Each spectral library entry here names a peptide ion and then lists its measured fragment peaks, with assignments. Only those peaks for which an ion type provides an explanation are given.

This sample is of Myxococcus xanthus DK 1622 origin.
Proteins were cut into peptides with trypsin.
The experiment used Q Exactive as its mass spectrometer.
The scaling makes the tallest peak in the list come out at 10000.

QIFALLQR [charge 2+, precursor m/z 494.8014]
> '84.045' '632' <Imm-Q-NH3>
> '86.097' '10000' <Imm-L/I>
> '101.071' '663' <a1>
> '120.081' '5166' <Imm-F>
> '175.119' '2303' <y1>
> '214.155' '2605' <a2>
> '224.139' '1103' <b2-H2O>
> '242.150' '728' <b2>
> '303.178' '671' <y2>
> '372.192' '940' <b3-NH3>
> '416.261' '1354' <y3>
> '485.795' '894' <precursor-H2O(2+)>
> '529.346' '1738' <y4>
> '600.383' '1743' <y5>
> '747.452' '3635' <y6>
Confidence: high, 99%

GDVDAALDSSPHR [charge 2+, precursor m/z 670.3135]
> '110.072' '5043' <Imm-H>
> '175.119' '10000' <y1>
> '529.224' '1223' <b6>
> '583.292' '4157' <y5>
> '661.314' '2704' <precursor-H2O(2+)>
> '698.317' '4786' <y6>
> '811.397' '6439' <y7>
> '882.433' '4390' <y8>
> '953.476' '1223' <y9>
> '1068.497' '4291' <y10>
Confidence: high, 99%

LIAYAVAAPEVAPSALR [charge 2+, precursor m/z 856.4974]
> '136.076' '1720' <Imm-Y>
> '175.119' '1250' <y1>
> '199.181' '1614' <a2>
> '207.112' '553' <int AY-CO>
> '227.175' '2152' <b2>
> '235.107' '1009' <int AY>
> '298.212' '1984' <b3>
> '306.144' '1711' <int AYA>
> '334.174' '532' <int YAV>
> '348.193' '551' <int IAY>
> '405.212' '978' <int AYAV>
> '419.228' '1545' <int IAYA>
> '532.313' '696' <b5>
> '543.328' '605' <y5>
> '614.362' '601' <y6>
> '713.433' '803' <y7>
> '939.525' '10000' <y9>
> '1010.562' '4065' <y10>
> '1081.599' '4807' <y11>
> '1180.671' '2590' <y12>
> '1251.707' '1404' <y13>
> '1485.805' '557' <y15>
Confidence: fairly high, 90%

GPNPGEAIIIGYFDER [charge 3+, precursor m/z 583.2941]
> '127.087' '490' <a2>
> '136.076' '3723' <Imm-Y>
> '143.118' '3682' <int IG-CO>
> '155.081' '2223' <b2>
> '158.093' '592' <y1-NH3>
> '171.113' '3699' <int IG>
> '175.120' '3706' <y1>
> '199.181' '1048' <int II-CO>
> '212.103' '484' <int PN>
> '227.176' '1058' <int II>
> '269.123' '635' <b3>
> '284.125' '1011' <int PGE>
> '304.161' '6211' <y2>
> '355.162' '1149' <int PGEA>
> '419.187' '569' <y3>
> '468.248' '1033' <int PGEAI>
> '566.257' '2473' <y4>
> '623.278' '2269' <b7>
> '719.338' '1022' <b8-NH3>
> '729.322' '2175' <y5>
> '736.366' '4060' <b8>
> '786.341' '10000' <y6>
> '849.449' '2103' <b9>
> '899.425' '4294' <y7>
> '1012.516' '595' <y8>
Confidence: high, 99%